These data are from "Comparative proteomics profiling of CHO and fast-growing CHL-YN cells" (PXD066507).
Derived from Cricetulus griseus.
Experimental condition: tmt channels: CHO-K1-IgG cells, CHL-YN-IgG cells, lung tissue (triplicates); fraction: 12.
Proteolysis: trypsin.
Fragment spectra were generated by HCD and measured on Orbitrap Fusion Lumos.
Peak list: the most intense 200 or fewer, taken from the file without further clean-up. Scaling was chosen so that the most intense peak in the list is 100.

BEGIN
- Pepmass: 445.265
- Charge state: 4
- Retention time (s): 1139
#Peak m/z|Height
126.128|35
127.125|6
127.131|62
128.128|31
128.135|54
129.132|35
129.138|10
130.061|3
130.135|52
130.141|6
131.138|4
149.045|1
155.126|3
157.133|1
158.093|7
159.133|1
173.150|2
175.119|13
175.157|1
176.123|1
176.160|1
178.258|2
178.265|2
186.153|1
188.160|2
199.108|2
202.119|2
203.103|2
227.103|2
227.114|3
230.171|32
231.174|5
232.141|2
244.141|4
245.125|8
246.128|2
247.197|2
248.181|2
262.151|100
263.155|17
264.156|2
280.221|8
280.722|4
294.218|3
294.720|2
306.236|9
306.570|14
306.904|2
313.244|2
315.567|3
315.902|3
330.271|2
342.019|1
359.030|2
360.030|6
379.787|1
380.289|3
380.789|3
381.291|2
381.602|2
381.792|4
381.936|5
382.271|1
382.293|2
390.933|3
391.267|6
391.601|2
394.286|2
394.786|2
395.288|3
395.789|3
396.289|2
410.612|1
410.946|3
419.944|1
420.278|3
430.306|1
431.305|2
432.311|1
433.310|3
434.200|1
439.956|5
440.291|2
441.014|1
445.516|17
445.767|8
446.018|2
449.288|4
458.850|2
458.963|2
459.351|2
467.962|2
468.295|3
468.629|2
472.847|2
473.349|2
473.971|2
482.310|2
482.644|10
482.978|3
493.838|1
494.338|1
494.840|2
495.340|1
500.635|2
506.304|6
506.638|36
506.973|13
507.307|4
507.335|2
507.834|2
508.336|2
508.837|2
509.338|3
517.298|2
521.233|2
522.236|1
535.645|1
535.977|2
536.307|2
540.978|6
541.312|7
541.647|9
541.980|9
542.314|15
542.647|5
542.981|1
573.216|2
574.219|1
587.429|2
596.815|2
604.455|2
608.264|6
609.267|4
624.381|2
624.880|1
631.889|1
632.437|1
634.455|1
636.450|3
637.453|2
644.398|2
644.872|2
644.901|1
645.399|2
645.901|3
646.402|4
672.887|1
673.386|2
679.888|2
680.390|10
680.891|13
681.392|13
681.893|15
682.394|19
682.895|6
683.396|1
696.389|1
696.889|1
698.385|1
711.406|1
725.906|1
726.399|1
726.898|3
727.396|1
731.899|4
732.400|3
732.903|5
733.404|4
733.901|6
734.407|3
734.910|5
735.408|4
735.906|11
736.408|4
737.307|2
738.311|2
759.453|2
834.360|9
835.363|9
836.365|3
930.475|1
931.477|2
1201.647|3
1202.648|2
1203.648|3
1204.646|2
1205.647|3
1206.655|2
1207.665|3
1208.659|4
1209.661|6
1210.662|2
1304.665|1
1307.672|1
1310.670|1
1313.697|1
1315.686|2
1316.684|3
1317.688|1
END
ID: [TMT6plex]-K[TMT6plex]K[TMT6plex]PESSGDSR 99%
Formula: C67[13C]12H135N18[15N]3O24; Cleavages seen: 9 of 9; Observed mass: 1777.031 Da
Peaks accounted for: 175.119 is y1 +R | 262.151 is y2 +S | 434.200 is y4 +GD | 521.233 is y5 +S | 608.264 is y6 +S | 737.307 is y7 +E | 834.360 is y8 +P | 587.429 is b1 +[TMT6plex]-K[TMT6plex] | 294.218 is b1(2+) | 472.847 is b2(2+) +K[TMT6plex] | 315.567 is b2(3+) | 390.933 is b4(3+) +PE | 419.944 is b5(3+) +S | 467.962 is b7(3+) +SG | 506.304 is b8(3+) +D | 158.093 is y1-NH3 | 244.141 is y2-H2O | 245.125 is y2-NH3 | 441.014 is p-NH3(4+) | 573.216 is PESSGD internal | 230.171 is whole tag | 126.128 is reporter | 127.125 is reporter | 127.131 is reporter | 128.128 is reporter | 128.135 is reporter | 129.132 is reporter | 129.138 is reporter | 130.135 is reporter | 130.141 is reporter | 131.138 is reporter | 176.123 is y1+i | 231.174 is whole tag+i | 246.128 is y2-NH3+i | 263.155 is y2+i | 264.156 is y2+2i | 294.720 is b1(2+)+i | 315.902 is b2(3+)+i | 522.236 is y5+i | 574.219 is PESSGD internal+i | 609.267 is y6+i | 738.311 is y7+i | 835.363 is y8+i | 836.365 is y8+2i